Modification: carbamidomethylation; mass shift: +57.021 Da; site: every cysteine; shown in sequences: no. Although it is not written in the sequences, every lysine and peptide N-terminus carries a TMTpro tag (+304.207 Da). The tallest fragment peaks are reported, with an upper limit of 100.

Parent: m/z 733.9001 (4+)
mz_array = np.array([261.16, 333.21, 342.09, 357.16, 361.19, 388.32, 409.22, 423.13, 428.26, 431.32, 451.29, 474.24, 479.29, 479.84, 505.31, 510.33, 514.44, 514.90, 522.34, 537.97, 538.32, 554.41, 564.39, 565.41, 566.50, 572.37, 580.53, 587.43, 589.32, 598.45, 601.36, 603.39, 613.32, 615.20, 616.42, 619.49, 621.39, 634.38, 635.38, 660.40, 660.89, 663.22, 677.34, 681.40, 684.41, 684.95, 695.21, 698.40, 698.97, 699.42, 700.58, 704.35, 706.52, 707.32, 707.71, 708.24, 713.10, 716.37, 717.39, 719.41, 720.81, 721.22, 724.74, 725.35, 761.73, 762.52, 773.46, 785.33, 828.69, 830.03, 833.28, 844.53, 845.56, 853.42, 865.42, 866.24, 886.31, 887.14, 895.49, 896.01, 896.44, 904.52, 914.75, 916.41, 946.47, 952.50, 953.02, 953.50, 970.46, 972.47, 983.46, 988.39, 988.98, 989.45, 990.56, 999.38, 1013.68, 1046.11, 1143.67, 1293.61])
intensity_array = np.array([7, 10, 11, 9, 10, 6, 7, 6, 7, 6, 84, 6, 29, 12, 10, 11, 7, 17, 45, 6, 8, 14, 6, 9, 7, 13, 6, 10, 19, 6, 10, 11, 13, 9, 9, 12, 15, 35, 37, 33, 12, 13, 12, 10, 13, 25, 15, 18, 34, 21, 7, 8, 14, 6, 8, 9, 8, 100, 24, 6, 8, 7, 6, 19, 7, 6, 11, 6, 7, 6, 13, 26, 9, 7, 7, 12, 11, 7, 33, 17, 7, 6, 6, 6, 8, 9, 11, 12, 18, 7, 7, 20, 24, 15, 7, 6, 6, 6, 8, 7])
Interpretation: DITPLLADPEAFAALTDTLADLSVR, 90%
Mods: only the fixed ones; Molecular formula: C125[13C]7H215N29[15N]2O43; Calculated mass: 2931.5766 Da; Error: -1.8 ppm; Intensity explained: 18%; Backbone bonds with an ion: 11 of 24; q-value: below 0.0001; Source protein: Adenine phosphoribosyltransferase (apt, A0A291Q492); Location: 30-54; Residues whose order the peaks leave open: D1-T3, P4-L5, P9-A13, A14-T18, S23-R25
Peak identities: {"y3": 361.19, "y4": 474.24, "y5": 589.32, "y6": 660.40, "y7": 773.46, "y17^2": 895.49, "y18^2": 953.02, "y19^2": 988.98, "b3": 634.38, "b5": 844.53, "b8": 1143.67, "b13^2": 830.03, "a2": 505.31, "y5-NH3 or b8^2": 572.37, "b5 isotope": 845.56}

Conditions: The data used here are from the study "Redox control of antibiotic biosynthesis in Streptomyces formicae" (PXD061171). Sample organism: Streptomyces formicae. Sample conditions: material: whole-cell biomass; medium: SFM agar; time: 5 days growth. The proteins had been digested by trypsin. Mass spectrometer: Orbitrap Eclipse. Fragmentation method: CID. MS2 resolution: low (0.5 m/z tolerance).